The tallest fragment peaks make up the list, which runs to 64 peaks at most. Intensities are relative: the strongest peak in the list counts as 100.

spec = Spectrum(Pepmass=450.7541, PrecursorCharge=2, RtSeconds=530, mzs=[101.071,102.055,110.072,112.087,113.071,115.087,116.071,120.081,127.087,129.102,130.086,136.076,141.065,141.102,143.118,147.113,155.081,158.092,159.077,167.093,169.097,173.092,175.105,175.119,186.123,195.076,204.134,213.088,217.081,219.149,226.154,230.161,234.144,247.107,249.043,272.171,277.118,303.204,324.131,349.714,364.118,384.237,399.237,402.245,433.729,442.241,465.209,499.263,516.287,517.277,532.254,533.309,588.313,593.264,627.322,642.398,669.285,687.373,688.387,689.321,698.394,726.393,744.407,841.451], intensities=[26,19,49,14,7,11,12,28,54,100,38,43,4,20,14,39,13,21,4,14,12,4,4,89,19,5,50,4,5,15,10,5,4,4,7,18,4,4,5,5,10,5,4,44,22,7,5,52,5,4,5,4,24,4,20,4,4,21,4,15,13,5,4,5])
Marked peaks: 175.12 [y1], 402.25 [y3], 517.28 [y4], 588.31 [y5], 687.37 [y6], 384.24 [b3], 499.26 [b4], 627.32 [b5], 726.39 [b6], 158.09 [y1-17], 698.39 [a6], 442.24 [precursor-17^2], 101.07 [imm. Q], 112.09 [imm. R-17]
Shortlist:
* (cam)-RVADQVR - favoured, 65%
Precursor neutral mass: 899.494 Da

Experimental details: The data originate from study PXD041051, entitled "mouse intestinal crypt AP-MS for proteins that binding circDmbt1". Sample source (organism): Mus musculus. Biotin-coupled circDmbt1 or control RNA probe bound to avidin magnetic beads, incubated with intestinal crypt protein extract; bound proteins eluted, silver stained and analysed by LC-MS/MS on a Q Exactive. Sample conditions: material: intestinal crypt protein extract; treatment: control RNA probe pull-down; extract: biotin RNA probe pull-down eluate. The proteins had been digested by trypsin. Recorded with HCD fragmentation (instrument: Q Exactive).